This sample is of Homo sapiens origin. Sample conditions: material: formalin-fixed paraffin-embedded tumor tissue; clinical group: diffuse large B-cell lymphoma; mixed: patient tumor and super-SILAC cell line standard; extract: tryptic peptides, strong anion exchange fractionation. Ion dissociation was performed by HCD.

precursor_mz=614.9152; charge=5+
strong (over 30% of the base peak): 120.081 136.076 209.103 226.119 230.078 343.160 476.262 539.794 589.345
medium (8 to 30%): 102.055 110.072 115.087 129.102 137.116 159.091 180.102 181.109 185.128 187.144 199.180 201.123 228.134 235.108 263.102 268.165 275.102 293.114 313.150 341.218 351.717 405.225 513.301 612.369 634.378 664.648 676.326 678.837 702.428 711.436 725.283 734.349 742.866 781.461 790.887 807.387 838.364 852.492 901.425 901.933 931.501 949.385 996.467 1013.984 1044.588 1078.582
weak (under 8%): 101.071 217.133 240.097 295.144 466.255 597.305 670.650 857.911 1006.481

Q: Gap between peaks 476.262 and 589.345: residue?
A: gap=113.083; residue=leucine or isoleucine (L/I); residue mass=113.084

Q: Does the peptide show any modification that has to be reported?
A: No reportable modification.

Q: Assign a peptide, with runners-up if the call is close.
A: HAPVALLNDIPQSTEQYDPFAEHRPPK (0.99)

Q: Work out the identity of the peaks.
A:
341.218,y3
634.378,y5
1078.582,y9
539.794,y9(2+)
597.305,y10(2+)
678.837,y11(2+)
742.866,y12(2+)
807.387,y13(2+)
857.911,y14(2+)
901.425,y15(2+)
1013.984,y17(2+)
676.326,y17(3+)
209.103,b2
405.225,b4
476.262,b5
589.345,b6
702.428,b7
351.717,b7(2+)
931.501,b9
466.255,b9(2+)
1044.588,b10
129.102,y1-H2O
734.349,y12-NH3(2+)
181.109,a2
185.128,internal-AL
226.119,internal-PQ
228.134,internal-LN
230.078,internal-ND
268.165,internal-APV
313.150,internal-PQS
343.160,internal-LND
101.071,imm(Q)
102.055,imm(E)
110.072,imm(H)
120.081,imm(F)
136.076,imm(Y)
901.933,y15(2+) 13C

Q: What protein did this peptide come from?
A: Splicing factor 3B subunit 1 (SF3B1, O75533), residues 85 to 111.

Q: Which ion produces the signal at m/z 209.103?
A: That peak, m/z 209.103, is b2: the first 2 residues (HA), charge 1+.

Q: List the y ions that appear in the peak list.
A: y3, y5, y9, y10, y11, y12, y13, y14, y15 and y17.

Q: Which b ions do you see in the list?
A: b2, b4, b5, b6, b7, b9 and b10.